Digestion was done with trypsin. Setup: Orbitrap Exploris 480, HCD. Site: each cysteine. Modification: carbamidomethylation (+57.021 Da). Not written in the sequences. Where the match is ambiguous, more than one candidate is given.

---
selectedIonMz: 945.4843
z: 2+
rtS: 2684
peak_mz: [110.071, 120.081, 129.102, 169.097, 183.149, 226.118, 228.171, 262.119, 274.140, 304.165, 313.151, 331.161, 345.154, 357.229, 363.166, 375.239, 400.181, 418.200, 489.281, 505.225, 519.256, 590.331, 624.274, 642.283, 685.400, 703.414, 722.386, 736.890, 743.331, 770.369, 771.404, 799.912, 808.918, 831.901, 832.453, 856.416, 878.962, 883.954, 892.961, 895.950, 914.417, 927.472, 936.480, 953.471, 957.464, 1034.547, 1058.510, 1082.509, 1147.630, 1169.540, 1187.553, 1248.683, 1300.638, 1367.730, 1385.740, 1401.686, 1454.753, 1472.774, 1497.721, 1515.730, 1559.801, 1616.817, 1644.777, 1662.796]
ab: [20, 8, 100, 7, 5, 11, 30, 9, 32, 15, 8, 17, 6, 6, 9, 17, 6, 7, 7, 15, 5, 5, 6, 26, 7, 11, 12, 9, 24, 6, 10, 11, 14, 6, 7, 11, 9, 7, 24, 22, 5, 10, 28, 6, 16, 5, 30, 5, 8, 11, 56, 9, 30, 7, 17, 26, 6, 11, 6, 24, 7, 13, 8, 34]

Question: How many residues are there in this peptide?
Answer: Its length is 18 residues.

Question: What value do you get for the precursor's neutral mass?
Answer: (m/z − 1.00728) × 2 = 1888.954 Da.

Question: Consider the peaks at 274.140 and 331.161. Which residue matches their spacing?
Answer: Between the peaks lies a gap of 57.021, matching glycine (G), for which the residue mass is 57.021.

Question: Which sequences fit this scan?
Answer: VKFNTIETTLTHSSGPAS (very high)

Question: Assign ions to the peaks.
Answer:
110.071 H immonium
120.081 F immonium
169.097 int(PA)
226.118 int(GPA)
228.171 b2
262.119 int(FN)
274.140 y3
313.151 y4-H2O
331.161 y4
345.154 int(FNT-H2O)
357.229 b3-H2O
363.166 int(FNT)
375.239 b3
400.181 y5-H2O
489.281 b4
505.225 y6
590.331 b5
624.274 y7-H2O
642.283 y7
685.400 b6-H2O
703.414 b6
736.890 b13^2
743.331 y8
771.404 b14-H2O^2
799.912 b15-H2O^2
808.918 b15^2
831.901 y16^2
832.453 b7
856.416 y9
883.954 b17-H2O^2
892.961 b17^2
895.950 y17^2
936.480 parent-H2O^2
957.464 y10
1034.547 b9
1058.510 y11
1147.630 b10
1169.540 y12-H2O
1187.553 y12
1248.683 b11
1300.638 y13
1367.730 b12-H2O
1385.740 b12
1401.686 y14
1454.753 b13-H2O
1472.774 b13
1497.721 y15-H2O
1515.730 y15
1559.801 b14
1616.817 b15
1644.777 y16-H2O
1662.796 y16

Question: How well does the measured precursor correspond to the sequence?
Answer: The deviation from the calculated m/z of 945.4838 is +0.5 ppm.

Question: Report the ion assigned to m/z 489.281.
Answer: The signal at m/z 489.281 is annotated b4: the first 4 residues (VKFN), charge 1+.